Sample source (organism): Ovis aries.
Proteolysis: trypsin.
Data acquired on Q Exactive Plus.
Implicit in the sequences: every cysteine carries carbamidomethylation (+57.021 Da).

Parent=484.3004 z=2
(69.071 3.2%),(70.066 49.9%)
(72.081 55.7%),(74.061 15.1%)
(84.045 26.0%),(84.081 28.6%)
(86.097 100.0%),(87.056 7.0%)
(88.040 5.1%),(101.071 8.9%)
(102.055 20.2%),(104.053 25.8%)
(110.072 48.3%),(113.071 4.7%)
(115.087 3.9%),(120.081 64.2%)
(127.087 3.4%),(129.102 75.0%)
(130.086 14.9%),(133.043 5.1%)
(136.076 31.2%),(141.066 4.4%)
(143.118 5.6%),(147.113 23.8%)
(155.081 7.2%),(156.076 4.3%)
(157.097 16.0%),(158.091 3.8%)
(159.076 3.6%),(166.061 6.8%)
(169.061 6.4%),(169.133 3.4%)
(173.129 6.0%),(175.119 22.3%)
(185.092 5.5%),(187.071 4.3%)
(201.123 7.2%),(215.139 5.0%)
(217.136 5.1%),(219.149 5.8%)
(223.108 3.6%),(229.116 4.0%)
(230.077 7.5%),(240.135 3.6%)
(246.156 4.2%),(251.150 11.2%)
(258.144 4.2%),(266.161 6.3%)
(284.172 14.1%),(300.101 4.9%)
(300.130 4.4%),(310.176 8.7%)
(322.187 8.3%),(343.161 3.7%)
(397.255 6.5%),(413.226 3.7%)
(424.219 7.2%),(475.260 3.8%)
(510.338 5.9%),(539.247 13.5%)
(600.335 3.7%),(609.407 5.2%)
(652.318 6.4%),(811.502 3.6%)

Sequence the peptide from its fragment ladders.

Neutral mass 966.586 Da (precursor m/z 484.3004, 2+).

y ladder, read from the C-terminal end, beginning with water plus a proton (19.018):
y1 147.113: +128.095 = K
y2 284.172: +137.059 = H
y3 397.255: +113.083 = L/I
y4 510.338: +113.083 = L/I
y5 609.407: +99.069 = V
y7 811.502: +202.095 = maybe A + M, or T + T; order not shown
How far from the last y ion to MH+? 156.09 = maybe R, or G + V; order not shown

b ladder, read from the N-terminal end, beginning with a proton (1.007):
b? 157.097: +156.090 = maybe R, or G + V; order not shown
b? 258.144: +101.047 = T

Joining the ladders at b 258.144 and y 609.407: 101.05 = T

Result: {156.090}TTVLLHK, incomplete where a mass is shown. Each L may be isoleucine.

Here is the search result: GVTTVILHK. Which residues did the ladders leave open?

Gap 156.090 -> GV (156.090)
The peptide's calculated mass is 966.586 Da.

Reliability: 99%
Matched peaks: 72.08 imm. V | 74.06 imm. T | 84.08 imm. K-NH3 | 86.10 imm. L/I | 110.07 imm. H | 129.10 a2+ | 130.09 y1-NH3+ | 147.11 y1+ | 157.10 b2+ | 173.13 int VT-CO | 201.12 int VT | 240.14 b3-H2O+ | 251.15 int LH | 258.14 b3+ | 266.16 y2-H2O+ | 284.17 y2+ | 397.26 y3+ | 510.34 y4+ | 609.41 y5+ | 811.50 y7+